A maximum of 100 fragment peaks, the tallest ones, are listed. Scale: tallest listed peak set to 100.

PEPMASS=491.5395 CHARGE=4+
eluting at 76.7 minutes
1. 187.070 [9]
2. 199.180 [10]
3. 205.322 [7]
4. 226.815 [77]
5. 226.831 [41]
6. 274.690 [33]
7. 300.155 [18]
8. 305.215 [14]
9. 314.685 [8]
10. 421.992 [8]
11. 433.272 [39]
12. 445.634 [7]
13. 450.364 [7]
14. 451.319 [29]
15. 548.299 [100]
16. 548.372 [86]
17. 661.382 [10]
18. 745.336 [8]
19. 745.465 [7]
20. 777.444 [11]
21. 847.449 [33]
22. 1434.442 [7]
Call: [TMTpro]-QDIGEILIDNPK[TMTpro]
Reliability: 99%
Also possible: none
PTMs: a TMTpro tag on the N-terminus and a TMTpro tag on K12; Chemical formula: C75[13C]14H149N17[15N]4O27; Calculated mass: 1962.1283 Da; Mass error: +0.3 ppm; Share of listed intensity explained: 67%; Bonds covered: 7 of 11; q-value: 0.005; Residues whose order the peaks leave open: G4-E5, D9-N10
Assignments:
ion	m/z
y1	451.32
y2	548.37
y2(2+)	274.69
y4	777.44
b1	433.27
b2	548.30
b3	661.38
b5	847.45
internal GE	187.07
internal IGE	300.16
cleaved tag	305.22

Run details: Proteins were digested with trypsin. Instrument used: Orbitrap Fusion Lumos.